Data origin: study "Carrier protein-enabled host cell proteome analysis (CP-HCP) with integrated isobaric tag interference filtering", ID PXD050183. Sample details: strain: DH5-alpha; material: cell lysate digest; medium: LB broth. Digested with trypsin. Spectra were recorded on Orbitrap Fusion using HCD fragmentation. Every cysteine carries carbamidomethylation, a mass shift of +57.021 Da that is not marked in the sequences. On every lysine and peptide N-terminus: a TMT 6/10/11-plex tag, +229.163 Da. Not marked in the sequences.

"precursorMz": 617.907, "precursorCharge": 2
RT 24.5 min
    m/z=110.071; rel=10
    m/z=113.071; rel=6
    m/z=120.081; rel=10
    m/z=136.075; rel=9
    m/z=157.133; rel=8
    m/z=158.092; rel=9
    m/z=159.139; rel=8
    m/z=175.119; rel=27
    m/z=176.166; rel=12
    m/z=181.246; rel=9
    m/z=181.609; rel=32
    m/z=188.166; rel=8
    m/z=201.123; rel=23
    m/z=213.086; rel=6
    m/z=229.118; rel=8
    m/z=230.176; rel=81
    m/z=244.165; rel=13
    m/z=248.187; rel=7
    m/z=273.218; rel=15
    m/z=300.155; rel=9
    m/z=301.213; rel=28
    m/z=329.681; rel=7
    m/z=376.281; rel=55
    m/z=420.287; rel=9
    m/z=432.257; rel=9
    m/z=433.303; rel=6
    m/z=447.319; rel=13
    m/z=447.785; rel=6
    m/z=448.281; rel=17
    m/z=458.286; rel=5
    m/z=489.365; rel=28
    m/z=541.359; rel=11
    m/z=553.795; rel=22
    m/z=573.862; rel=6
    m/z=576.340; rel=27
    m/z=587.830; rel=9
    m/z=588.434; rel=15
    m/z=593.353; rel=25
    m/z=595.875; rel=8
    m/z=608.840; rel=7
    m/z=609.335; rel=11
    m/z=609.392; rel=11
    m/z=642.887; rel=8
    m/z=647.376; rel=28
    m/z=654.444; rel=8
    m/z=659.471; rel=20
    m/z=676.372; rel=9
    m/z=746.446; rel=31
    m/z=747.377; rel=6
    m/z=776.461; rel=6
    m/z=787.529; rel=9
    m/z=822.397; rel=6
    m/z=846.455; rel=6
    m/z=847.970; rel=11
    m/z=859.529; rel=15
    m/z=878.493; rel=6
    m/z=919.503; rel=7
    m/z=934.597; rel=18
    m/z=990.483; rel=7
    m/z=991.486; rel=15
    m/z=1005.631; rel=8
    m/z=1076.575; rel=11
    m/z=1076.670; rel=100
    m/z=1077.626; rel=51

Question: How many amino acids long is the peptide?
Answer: The peptide is 7 residues long.

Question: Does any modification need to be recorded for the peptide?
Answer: No, none to report.

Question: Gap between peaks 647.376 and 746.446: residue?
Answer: The difference is 99.070, which corresponds to valine (V), residue mass 99.068.

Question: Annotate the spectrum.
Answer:
y1	376.28
y2	489.37
y3	588.43
y4	659.47
y5	787.53
y6	934.60
b1	301.21
b2	448.28
b3	576.34
b4	647.38
b5	746.45
b6	859.53
a1	273.22
a2	420.29
p-NH3++	609.39
immonium F	120.08

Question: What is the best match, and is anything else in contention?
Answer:
  AFQAVIK (confident)

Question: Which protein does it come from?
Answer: Large ribosomal subunit protein bL20 (rplT, P0A7L5), residues 35 to 41.

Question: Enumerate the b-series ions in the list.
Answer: b1, b2, b3, b4, b5 and b6.

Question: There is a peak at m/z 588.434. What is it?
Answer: The peak at m/z 588.434 is assigned to y3, which represents the last 3 residues (VIK), charge 1+.